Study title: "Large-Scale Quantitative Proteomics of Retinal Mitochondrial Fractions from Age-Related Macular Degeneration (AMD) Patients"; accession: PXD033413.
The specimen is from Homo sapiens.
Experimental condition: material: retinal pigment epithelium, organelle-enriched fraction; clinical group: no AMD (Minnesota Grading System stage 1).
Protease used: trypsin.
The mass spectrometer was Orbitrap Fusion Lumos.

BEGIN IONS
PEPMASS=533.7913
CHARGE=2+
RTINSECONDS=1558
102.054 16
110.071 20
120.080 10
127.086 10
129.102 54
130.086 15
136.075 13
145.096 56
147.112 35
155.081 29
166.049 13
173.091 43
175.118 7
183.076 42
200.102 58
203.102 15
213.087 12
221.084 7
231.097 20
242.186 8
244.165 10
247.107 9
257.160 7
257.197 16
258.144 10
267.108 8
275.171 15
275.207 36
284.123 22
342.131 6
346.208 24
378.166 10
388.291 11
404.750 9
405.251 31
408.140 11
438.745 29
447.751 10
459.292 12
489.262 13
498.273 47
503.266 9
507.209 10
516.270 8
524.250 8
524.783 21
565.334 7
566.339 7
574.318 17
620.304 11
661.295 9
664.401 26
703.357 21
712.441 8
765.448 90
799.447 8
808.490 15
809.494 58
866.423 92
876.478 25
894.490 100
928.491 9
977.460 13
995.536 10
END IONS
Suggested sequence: ATETEFIKK (almost certain, 99%)
PTMs: none
Elemental formula: C48H79N11O16
Explained intensity: 55%
Bond coverage: 7 of 8
Organism: Homo sapiens
Assignments: 147.11 [y1], 275.21 [y2], 388.29 [y3], 664.40 [y5], 765.45 [y6], 894.49 [y7], 447.75 [y7(2+)], 995.54 [y8], 498.27 [y8(2+)], 173.09 [b2], 129.10 [y1-H2O], 130.09 [y1-NH3], 257.20 [y2-H2O], 876.48 [y7-H2O], 438.75 [y7-H2O(2+)], 155.08 [b2-H2O], 284.12 [b3-H2O], 145.10 [a2], 524.78 [parent-H2O(2+)], 203.10 [int. TE-CO], 213.09 [int. TE-H2O], 231.10 [int. TE], 242.19 [int. IK], 378.17 [int. TEF], 507.21 [int. ETEF], 102.05 [E immonium], 120.08 [F immonium]
Looks chimeric with: AQYEDIAQK/2 at m/z 533.26, with 200.10 [b2], 275.17 [y2], 346.21 [y3], 459.29 [y4], 574.32 [y5], 703.36 [y6], 866.42 [y7]